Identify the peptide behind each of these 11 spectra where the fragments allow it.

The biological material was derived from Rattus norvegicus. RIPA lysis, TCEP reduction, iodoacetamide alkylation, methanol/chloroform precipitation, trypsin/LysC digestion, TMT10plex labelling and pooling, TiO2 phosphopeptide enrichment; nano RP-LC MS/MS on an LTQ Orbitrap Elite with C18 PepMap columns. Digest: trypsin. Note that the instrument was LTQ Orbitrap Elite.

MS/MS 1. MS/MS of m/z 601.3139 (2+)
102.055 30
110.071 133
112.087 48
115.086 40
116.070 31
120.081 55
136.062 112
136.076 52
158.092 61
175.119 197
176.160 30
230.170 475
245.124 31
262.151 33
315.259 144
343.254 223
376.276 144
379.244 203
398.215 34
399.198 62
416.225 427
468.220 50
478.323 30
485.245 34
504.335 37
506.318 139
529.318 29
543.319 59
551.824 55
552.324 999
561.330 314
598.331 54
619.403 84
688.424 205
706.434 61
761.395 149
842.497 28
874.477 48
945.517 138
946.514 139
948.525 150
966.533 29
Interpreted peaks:
* 112.087 = R-NH3 immonium
* 136.076 = Y immonium
* 158.092 = y1-NH3
* 175.119 = y1
* 230.170 = intact tag
* 245.124 = y2-NH3
* 262.151 = y2
* 315.259 = a1
* 343.254 = b1
* 398.215 = y4-H2O
* 399.198 = y4-NH3
* 416.225 = y4
* 478.323 = a2
* 485.245 = y5-H3PO4
* 506.318 = b2
* 552.324 = precursor-H3PO4²⁺
* 598.331 = y6-H3PO4
* 619.403 = b3
* 688.424 = b4-H3PO4
* 761.395 = y7-H3PO4
* 842.497 = b6-H3PO4
Putative peptide: [+229.1629]-IYLS[+79.9663]PGSR
Reliability: 0.99
PTMs: a TMT 6/10/11-plex tag on the N-terminus and phosphorylation on S4 | Theoretical neutral mass: 1200.6107 Da | Explained intensity: 65% | Observed mass: 1200.613 Da

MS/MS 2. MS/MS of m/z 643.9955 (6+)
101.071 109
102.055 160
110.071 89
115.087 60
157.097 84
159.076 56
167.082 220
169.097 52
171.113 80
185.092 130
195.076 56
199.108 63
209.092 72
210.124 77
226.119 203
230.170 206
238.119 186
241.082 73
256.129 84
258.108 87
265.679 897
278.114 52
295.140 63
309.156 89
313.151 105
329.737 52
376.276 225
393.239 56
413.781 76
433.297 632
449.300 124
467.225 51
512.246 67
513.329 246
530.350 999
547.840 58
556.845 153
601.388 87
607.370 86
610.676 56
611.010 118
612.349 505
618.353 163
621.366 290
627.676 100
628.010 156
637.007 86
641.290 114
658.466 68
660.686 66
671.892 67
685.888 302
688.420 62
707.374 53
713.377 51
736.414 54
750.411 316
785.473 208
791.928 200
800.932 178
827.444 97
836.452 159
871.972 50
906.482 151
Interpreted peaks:
* 101.071 = Q immonium
* 102.055 = E immonium
* 157.097 = int(SP-CO)
* 159.076 = int(AS)
* 167.082 = int(SP-H2O)
* 169.097 = int(PA)
* 171.113 = int(PT-CO)
* 185.092 = int(SP)
* 199.108 = int(PT)
* 226.119 = int(PQ)
* 230.170 = intact tag
* 238.119 = int(ASP-H2O)
* 256.129 = int(ASP)
* 258.108 = int(QE)
* 265.679 = y3²⁺
* 295.140 = int(PQS-H2O)
* 313.151 = int(PQS)
* 329.737 = b2²⁺
* 376.276 = y1
* 393.239 = y6²⁺
* 413.781 = b4²⁺
* 433.297 = y2
* 449.300 = b5²⁺
* 512.246 = int(PQSAQ)
* 513.329 = b6²⁺
* 530.350 = y3
* 547.840 = b7-H2O²⁺
* 556.845 = b7²⁺
* 601.388 = y4
* 621.366 = b8²⁺
* 641.290 = int(PQSAQE)
* 658.466 = b2
* 685.888 = b9²⁺
* 688.420 = y5
* 713.377 = y12²⁺
* 750.411 = b10²⁺
* 785.473 = y6
* 791.928 = b11-H2O²⁺
* 800.932 = b11²⁺
* 827.444 = b12-H2O²⁺
* 836.452 = b12²⁺
* 871.972 = b13²⁺
* 906.482 = b14-H3PO4²⁺
Putative peptide: [+229.1629]-AK[+229.1629]PAAQSEEETAAS[+79.9663]PAASPTPQSAQEPSAPGK[+229.1629]
Reliability: 0.80
Other possibilities: [+229.1629]-AK[+229.1629]PAAQSEEETAASPAAS[+79.9663]PTPQSAQEPSAPGK[+229.1629] [0.10]
The doubt is over which residue is modified.
Observed mass: 3857.929 Da

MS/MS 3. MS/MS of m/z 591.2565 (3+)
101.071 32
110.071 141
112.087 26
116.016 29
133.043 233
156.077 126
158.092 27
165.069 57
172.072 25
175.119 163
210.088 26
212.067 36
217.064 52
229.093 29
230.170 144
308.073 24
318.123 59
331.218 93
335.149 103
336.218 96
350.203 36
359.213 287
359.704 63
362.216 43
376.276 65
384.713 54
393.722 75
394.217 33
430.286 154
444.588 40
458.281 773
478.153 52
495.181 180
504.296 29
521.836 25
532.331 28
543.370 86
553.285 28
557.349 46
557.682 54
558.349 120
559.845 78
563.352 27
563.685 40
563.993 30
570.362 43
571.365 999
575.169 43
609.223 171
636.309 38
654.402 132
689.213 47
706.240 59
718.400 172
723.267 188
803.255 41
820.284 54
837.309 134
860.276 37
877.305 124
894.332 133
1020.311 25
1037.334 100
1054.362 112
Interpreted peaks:
* 112.087 = R-NH3 immonium
* 133.043 = C(cam) immonium
* 158.092 = y1-NH3
* 172.072 = int(GN)
* 175.119 = y1
* 229.093 = int(NN)
* 230.170 = intact tag
* 308.073 = int(M[+15.9949]C[+57.0215])
* 318.123 = y2-NH3
* 331.218 = a1
* 335.149 = y2
* 359.213 = b1
* 430.286 = a2
* 458.281 = b2
* 478.153 = y3-NH3
* 495.181 = y3
* 543.370 = a3
* 571.365 = b3
* 609.223 = y4
* 654.402 = b4-CH4SO
* 706.240 = y5-NH3
* 718.400 = b4
* 723.267 = y5
* 820.284 = y6-NH3
* 837.309 = y6
* 877.305 = y7-NH3
* 894.332 = y7
* 1037.334 = y8-NH3
* 1054.362 = y8
Putative peptide: [+229.1629]-EVLM[+15.9949]C[+57.0215]GNNNC[+57.0215]C[+57.0215]R
Reliability: 0.99
PTMs: a TMT 6/10/11-plex tag on the N-terminus, oxidation on M4, carbamidomethylation on C5, carbamidomethylation on C10 and carbamidomethylation on C11 | Theoretical neutral mass: 1770.7473 Da | Explained intensity: 73% | Observed mass: 1770.748 Da

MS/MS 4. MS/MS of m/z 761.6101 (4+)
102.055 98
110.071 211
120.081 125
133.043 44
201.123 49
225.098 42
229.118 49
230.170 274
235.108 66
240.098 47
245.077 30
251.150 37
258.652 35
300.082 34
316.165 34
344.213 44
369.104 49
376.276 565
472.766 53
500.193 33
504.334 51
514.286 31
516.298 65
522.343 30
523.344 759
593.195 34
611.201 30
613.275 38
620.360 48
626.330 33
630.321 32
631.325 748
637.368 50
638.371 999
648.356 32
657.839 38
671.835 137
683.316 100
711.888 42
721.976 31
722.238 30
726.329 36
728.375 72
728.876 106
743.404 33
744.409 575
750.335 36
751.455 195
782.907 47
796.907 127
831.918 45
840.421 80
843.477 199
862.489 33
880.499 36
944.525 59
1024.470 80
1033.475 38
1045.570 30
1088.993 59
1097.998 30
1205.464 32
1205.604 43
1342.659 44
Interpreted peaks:
* 102.055 = E immonium
* 110.071 = H immonium
* 120.081 = F immonium
* 133.043 = C(cam) immonium
* 201.123 = int(VT)
* 225.098 = int(HS)
* 229.118 = int(DL)
* 230.170 = intact tag
* 245.077 = int(DE)
* 251.150 = int(HI)
* 344.213 = b1
* 376.276 = y1
* 500.193 = int(TTC[+57.0215]H)
* 516.298 = b3
* 523.344 = y2
* 620.360 = y3-H2O
* 631.325 = b4
* 638.371 = y3
* 671.835 = b10²⁺
* 721.976 = b17³⁺
* 728.375 = b11²⁺
* 728.876 = b11²⁺ isotope
* 744.409 = b5
* 751.455 = y4
* 796.907 = b12²⁺
* 840.421 = b13²⁺
* 843.477 = b6
* 862.489 = y5-H2O
* 880.499 = y5
* 944.525 = b7
* 1033.475 = b17-H3PO4²⁺
* 1045.570 = b8
* 1097.998 = b18-H3PO4²⁺
* 1205.604 = b9
* 1342.659 = b10
Putative peptide: [+229.1629]-NTADLVTTC[+57.0215]HIHSSS[+79.9663]DDEIDFK[+229.1629]
Reliability: 0.55
Other possibilities: [+229.1629]-NTADLVTTC[+57.0215]HIHSS[+79.9663]SDDEIDFK[+229.1629] [0.40]
The doubt is over which residue is modified.
Observed mass: 3042.411 Da

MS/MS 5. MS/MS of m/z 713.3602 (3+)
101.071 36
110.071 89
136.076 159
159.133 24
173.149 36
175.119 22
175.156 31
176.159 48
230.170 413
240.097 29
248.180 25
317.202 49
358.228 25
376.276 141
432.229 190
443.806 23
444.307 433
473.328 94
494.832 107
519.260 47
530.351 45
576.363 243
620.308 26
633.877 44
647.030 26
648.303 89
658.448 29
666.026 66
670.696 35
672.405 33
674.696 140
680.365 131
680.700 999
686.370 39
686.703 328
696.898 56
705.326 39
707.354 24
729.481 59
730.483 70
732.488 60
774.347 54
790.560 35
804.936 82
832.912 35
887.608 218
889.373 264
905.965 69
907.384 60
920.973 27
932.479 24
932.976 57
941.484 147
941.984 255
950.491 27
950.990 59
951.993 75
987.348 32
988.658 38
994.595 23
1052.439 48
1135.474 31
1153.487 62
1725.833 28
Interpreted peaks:
* 136.076 = Y immonium
* 230.170 = intact tag
* 317.202 = b1
* 376.276 = y1
* 432.229 = b2
* 444.307 = y4²⁺
* 494.832 = y5²⁺
* 519.260 = b3
* 576.363 = y6²⁺
* 620.308 = a4
* 633.877 = y7²⁺
* 648.303 = b4
* 680.700 = precursor-H3PO4³⁺
* 696.898 = y9-H3PO4²⁺
* 705.326 = b5
* 707.354 = precursor-H2O³⁺
* 774.347 = b6-H3PO4
* 790.560 = y3
* 804.936 = y11-H3PO4²⁺
* 832.912 = b12-H3PO4²⁺
* 887.608 = y4
* 889.373 = b7-H3PO4
* 987.348 = b7
* 988.658 = y5
* 1052.439 = b8-H3PO4
* 1153.487 = b9-H3PO4
Putative peptide: [+229.1629]-SDSEGS[+79.9663]DYTPGK[+229.1629]K[+229.1629]
Reliability: 0.99
PTMs: a TMT 6/10/11-plex tag on the N-terminus, phosphorylation on S6, a TMT 6/10/11-plex tag on K12 and a TMT 6/10/11-plex tag on K13 | Theoretical neutral mass: 2137.0549 Da | Explained intensity: 62% | Observed mass: 2137.059 Da

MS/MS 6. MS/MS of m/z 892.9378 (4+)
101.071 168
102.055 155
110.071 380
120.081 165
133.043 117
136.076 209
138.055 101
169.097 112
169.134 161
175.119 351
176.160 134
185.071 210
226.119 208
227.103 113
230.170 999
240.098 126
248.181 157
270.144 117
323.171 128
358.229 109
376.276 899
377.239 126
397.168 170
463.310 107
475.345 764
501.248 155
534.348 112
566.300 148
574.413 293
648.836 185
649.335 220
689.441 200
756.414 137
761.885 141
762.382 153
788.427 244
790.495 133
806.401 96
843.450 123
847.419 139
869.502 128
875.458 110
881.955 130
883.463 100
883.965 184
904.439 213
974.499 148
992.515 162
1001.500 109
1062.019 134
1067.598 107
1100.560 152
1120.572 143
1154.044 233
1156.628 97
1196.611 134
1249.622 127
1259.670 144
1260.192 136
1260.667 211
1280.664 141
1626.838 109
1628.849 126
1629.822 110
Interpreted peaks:
* 101.071 = Q immonium
* 102.055 = E immonium
* 110.071 = H immonium
* 133.043 = C(cam) immonium
* 230.170 = intact tag
* 358.229 = b1
* 376.276 = y1
* 475.345 = y2
* 574.413 = y3
* 649.335 = int(PVVESH)
* 689.441 = y4
* 790.495 = y5
* 847.419 = b5
* 881.955 = b14²⁺
* 904.439 = b6
* 1001.500 = b7
* 1062.019 = b18²⁺
* 1100.560 = b8
* 1154.044 = b20-H3PO4²⁺
Putative peptide: [+229.1629]-QIC[+57.0215]SEGPVVESHPLSTGDDS[+79.9663]LSSSTDVVK[+229.1629]
Reliability: 0.25
Other possibilities: [+229.1629]-QIC[+57.0215]SEGPVVESHPLSTGDDSLSSS[+79.9663]TDVVK[+229.1629] [0.20]; [+229.1629]-QIC[+57.0215]SEGPVVESHPLSTGDDSLSS[+79.9663]STDVVK[+229.1629] [0.15]; [+229.1629]-QIC[+57.0215]SEGPVVESHPLSTGDDSLS[+79.9663]SSTDVVK[+229.1629] [0.15]
The doubt is over which residue is modified.
Observed mass: 3567.722 Da

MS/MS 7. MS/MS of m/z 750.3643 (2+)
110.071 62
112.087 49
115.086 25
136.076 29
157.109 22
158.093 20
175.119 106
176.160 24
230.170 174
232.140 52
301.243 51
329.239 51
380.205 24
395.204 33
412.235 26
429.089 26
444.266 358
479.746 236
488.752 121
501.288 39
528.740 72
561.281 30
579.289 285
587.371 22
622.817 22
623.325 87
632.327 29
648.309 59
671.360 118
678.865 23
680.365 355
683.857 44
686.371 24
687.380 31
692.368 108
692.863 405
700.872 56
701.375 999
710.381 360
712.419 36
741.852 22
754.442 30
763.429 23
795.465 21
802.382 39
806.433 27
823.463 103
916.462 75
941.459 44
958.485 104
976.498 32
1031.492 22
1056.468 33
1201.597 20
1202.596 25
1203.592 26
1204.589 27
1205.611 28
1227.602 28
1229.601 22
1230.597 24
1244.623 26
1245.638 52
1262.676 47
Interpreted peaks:
* 112.087 = R-NH3 immonium
* 136.076 = Y immonium
* 157.109 = y1-H2O
* 158.093 = y1-NH3
* 175.119 = y1
* 230.170 = intact tag
* 232.140 = y2
* 301.243 = a1
* 329.239 = b1
* 395.204 = y3
* 412.235 = b6-H3PO4²⁺
* 444.266 = b2
* 479.746 = y9-H3PO4²⁺
* 501.288 = b3
* 528.740 = y9²⁺
* 561.281 = y5-H2O
* 579.289 = y5
* 648.309 = y6-H3PO4
* 701.375 = precursor-H3PO4²⁺
* 741.852 = precursor-NH3²⁺
* 754.442 = b5
* 823.463 = b6-H3PO4
* 958.485 = y9-H3PO4
* 1056.468 = y9
Putative peptide: [+229.1629]-VDGPRS[+79.9663]PSYGR
Reliability: 0.99
PTMs: a TMT 6/10/11-plex tag on the N-terminus and phosphorylation on S6 | Theoretical neutral mass: 1498.7132 Da | Explained intensity: 53% | Observed mass: 1498.714 Da

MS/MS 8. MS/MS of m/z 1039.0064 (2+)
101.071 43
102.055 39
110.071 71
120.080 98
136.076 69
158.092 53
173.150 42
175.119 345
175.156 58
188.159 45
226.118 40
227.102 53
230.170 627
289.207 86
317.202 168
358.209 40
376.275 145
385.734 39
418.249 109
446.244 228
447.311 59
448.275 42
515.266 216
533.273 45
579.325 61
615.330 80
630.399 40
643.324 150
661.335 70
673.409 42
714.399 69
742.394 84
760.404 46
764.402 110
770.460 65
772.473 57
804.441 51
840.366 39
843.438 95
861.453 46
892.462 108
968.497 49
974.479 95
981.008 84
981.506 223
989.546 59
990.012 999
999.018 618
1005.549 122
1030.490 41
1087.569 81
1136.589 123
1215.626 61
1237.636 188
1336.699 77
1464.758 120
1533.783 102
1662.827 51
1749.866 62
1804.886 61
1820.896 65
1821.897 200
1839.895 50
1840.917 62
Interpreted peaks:
* 101.071 = Q immonium
* 102.055 = E immonium
* 120.080 = F immonium
* 158.092 = y1-NH3
* 175.119 = y1
* 230.170 = intact tag
* 289.207 = a1
* 317.202 = b1
* 358.209 = y3-NH3
* 418.249 = a2
* 446.244 = b2
* 515.266 = b3-H3PO4
* 579.325 = y5
* 643.324 = b4-H3PO4
* 742.394 = b5-H3PO4
* 764.402 = y7
* 840.366 = b5
* 843.438 = b6-H3PO4
* 892.462 = y8
* 974.479 = b7-H3PO4
* 990.012 = precursor-H3PO4²⁺
* 1005.549 = y9
* 1030.490 = precursor-NH3²⁺
* 1087.569 = b8-H3PO4
* 1136.589 = y10
* 1215.626 = b9-H3PO4
* 1237.636 = y11
* 1336.699 = y12
* 1464.758 = y13
* 1533.783 = y14-H3PO4
* 1662.827 = y15-H3PO4
Putative peptide: [+229.1629]-SES[+79.9663]QVTMLQGQGFSLR
Reliability: 0.95
PTMs: a TMT 6/10/11-plex tag on the N-terminus and phosphorylation on S3 | Theoretical neutral mass: 2075.9914 Da | Explained intensity: 63% | Observed mass: 2075.998 Da

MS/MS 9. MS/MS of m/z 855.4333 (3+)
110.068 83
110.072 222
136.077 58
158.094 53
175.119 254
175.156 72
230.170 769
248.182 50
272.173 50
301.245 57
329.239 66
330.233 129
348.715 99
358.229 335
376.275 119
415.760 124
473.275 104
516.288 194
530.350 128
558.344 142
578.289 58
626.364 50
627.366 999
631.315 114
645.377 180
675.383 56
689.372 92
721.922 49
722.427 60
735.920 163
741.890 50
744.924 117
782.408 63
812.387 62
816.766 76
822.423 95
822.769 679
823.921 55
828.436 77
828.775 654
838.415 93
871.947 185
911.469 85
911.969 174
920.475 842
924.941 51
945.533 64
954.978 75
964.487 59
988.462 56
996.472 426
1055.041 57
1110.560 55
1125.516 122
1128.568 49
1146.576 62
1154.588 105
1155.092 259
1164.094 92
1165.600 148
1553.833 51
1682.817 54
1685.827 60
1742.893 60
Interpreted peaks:
* 136.077 = Y immonium
* 158.094 = y1-NH3
* 175.119 = y1
* 230.170 = intact tag
* 330.233 = a1
* 358.229 = b1
* 530.350 = a3
* 558.344 = b3
* 578.289 = y5
* 627.366 = b4-H3PO4
* 735.920 = b9-H3PO4²⁺
* 741.890 = y11²⁺
* 812.387 = y7
* 822.769 = precursor-H3PO4³⁺
* 871.947 = y13²⁺
* 911.469 = y14-H2O²⁺
* 911.969 = y14-NH3²⁺
* 920.475 = y14²⁺
* 954.978 = y15-H3PO4²⁺
* 996.472 = y9
* 1055.041 = y17-H3PO4²⁺
* 1125.516 = y10
* 1742.893 = y13
Putative peptide: [+229.1629]-QSIS[+79.9663]PPYK[+229.1629]EPSAYQSSTR
Reliability: 0.99
PTMs: a TMT 6/10/11-plex tag on the N-terminus, phosphorylation on S4 and a TMT 6/10/11-plex tag on K8 | Theoretical neutral mass: 2563.2725 Da | Explained intensity: 58% | Observed mass: 2563.278 Da

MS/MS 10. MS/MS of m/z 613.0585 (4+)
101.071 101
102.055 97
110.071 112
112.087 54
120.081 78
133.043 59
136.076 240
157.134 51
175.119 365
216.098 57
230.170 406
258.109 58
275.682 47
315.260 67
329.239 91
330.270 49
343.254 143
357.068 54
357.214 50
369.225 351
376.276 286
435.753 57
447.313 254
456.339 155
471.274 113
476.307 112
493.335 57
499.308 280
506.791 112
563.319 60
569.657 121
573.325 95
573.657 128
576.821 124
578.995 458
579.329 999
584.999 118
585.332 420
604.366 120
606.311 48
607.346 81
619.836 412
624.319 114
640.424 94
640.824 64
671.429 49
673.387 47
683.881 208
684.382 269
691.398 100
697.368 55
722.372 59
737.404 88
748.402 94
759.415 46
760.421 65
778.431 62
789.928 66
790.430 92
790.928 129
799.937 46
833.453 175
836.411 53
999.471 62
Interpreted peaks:
* 101.071 = Q immonium
* 102.055 = E immonium
* 120.081 = F immonium
* 133.043 = C(cam) immonium
* 136.076 = Y immonium
* 230.170 = intact tag
* 329.239 = b1
* 376.276 = y1
* 447.313 = y2
* 476.307 = b2
* 604.366 = b3
* 607.346 = y3
* 673.387 = b4-H2O
* 691.398 = b4
* 722.372 = y4
* 760.421 = b5-H2O
* 778.431 = b5
* 836.411 = y5
* 999.471 = y6
Putative peptide: [+229.1629]-VFQSSTSQEQVYNDC[+57.0215]AK[+229.1629]
Reliability: 0.99
PTMs: a TMT 6/10/11-plex tag on the N-terminus, carbamidomethylation on C15 and a TMT 6/10/11-plex tag on K17 | Theoretical neutral mass: 2448.1997 Da | Explained intensity: 26% | Observed mass: 2448.205 Da

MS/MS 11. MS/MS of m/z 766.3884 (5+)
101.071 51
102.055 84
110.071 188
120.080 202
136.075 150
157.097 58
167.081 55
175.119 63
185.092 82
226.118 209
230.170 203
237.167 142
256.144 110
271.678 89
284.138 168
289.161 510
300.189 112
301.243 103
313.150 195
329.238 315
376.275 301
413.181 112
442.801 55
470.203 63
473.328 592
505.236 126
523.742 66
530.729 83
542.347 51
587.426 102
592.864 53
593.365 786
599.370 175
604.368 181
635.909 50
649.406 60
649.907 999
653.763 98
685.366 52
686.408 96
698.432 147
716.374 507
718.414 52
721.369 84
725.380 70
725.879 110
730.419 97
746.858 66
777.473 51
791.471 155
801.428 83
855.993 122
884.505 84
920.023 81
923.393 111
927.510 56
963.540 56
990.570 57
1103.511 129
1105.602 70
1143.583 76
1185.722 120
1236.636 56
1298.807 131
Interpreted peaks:
* 101.071 = Q immonium
* 102.055 = E immonium
* 120.080 = F immonium
* 157.097 = int(PS-CO)
* 167.081 = int(PS-H2O)
* 185.092 = int(PS)
* 226.118 = int(PQ)
* 230.170 = intact tag
* 237.167 = y2²⁺
* 256.144 = int(PW-CO)
* 271.678 = y3-H3PO4²⁺
* 284.138 = int(PW)
* 300.189 = y4-H3PO4²⁺
* 313.150 = int(SPQ)
* 376.275 = y1
* 413.181 = int(PWE)
* 442.801 = b4²⁺
* 470.203 = int(PWEG)
* 473.328 = y2
* 542.347 = y3-H3PO4
* 587.426 = b1
* 593.365 = b7²⁺
* 599.370 = y4-H3PO4
* 649.907 = b8²⁺
* 686.408 = y5-H3PO4
* 698.432 = b9²⁺
* 746.858 = y13-H3PO4²⁺
* 791.471 = b10²⁺
* 801.428 = y6-H3PO4
* 855.993 = b11²⁺
* 884.505 = b12²⁺
* 920.023 = b13²⁺
* 963.540 = b14²⁺
* 1185.722 = b7
* 1298.807 = b8
Putative peptide: [+229.1629]-K[+229.1629]PSLVSDLPWEGASPQSPSFSGSEDSGS[+79.9663]PK[+229.1629]
Reliability: 0.99
PTMs: a TMT 6/10/11-plex tag on the N-terminus, a TMT 6/10/11-plex tag on K1, phosphorylation on S28 and a TMT 6/10/11-plex tag on K30 | Theoretical neutral mass: 3826.8911 Da | Explained intensity: 63% | Observed mass: 3826.906 Da